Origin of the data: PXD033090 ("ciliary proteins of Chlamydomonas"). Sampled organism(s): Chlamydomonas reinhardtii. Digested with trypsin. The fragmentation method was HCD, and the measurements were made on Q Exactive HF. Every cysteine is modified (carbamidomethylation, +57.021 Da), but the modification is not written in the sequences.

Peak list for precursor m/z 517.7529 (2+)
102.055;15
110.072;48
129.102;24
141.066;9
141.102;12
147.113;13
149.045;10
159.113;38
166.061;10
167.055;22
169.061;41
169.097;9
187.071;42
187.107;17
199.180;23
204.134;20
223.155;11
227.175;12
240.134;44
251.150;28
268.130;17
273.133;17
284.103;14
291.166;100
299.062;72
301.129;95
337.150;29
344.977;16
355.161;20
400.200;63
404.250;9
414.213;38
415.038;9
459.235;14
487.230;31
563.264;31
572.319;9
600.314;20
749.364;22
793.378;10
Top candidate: EGVSVYHLM
How sure: 99%
Lower-ranked matches: none
Chemical formula: C46H71N11O14S; Theoretical neutral mass: 1033.4903 Da; Bond coverage: 4 of 8; Source protein: Flagellar associated protein (CHLRE_14g614850v5, A0A2K3CXH6); Location: 363-371; Species: Chlamydomonas reinhardtii; Precursor neutral mass: 1033.491 Da
Peak annotations: 400.200 y3, 563.264 y4, 749.364 y6, 187.071 b2, 169.061 b2-H2O, 268.130 b3-H2O, 355.161 b4-H2O, 102.055 a1, 414.213 internal YHL, 487.230 internal SVYH, 110.072 immonium H